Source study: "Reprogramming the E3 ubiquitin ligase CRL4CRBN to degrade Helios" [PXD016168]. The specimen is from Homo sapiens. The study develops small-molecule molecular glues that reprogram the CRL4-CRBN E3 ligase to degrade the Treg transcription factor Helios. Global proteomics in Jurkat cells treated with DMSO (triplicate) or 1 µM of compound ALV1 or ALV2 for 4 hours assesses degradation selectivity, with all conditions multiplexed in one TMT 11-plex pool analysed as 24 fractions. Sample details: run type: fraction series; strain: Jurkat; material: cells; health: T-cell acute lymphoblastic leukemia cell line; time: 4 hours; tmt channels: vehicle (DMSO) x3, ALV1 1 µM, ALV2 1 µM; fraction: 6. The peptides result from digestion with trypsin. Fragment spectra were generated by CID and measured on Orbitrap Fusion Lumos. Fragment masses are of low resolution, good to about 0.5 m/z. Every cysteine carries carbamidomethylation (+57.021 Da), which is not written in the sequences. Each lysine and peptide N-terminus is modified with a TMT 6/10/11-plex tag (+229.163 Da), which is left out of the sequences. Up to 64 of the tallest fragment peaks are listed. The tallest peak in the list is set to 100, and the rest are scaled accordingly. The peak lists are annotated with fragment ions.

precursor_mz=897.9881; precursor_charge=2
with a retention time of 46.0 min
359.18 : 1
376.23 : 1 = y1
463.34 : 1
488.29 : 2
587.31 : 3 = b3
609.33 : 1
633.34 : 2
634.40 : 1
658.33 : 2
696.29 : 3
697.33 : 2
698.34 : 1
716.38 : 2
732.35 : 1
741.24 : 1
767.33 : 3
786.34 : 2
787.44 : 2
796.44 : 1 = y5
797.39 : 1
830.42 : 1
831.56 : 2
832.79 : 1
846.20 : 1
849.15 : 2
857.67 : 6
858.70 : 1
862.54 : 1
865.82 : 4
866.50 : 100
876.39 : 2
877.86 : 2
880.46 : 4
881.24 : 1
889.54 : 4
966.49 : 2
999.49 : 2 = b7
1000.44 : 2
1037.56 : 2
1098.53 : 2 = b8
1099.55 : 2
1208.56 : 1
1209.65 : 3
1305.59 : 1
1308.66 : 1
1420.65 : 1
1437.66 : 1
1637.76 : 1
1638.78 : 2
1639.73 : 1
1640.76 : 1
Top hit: EEVAQNVVSM(ox)SK
Est. probability: 90%
Not ruled out: n/a
Modified residues: oxidation on M10; Formula: C70[13C]8H133N17[15N]2O26S; Monoisotopic mass: 1793.9599 Da; Error: +1.0 ppm; Species: Homo sapiens; Measured neutral mass: 1793.962 Da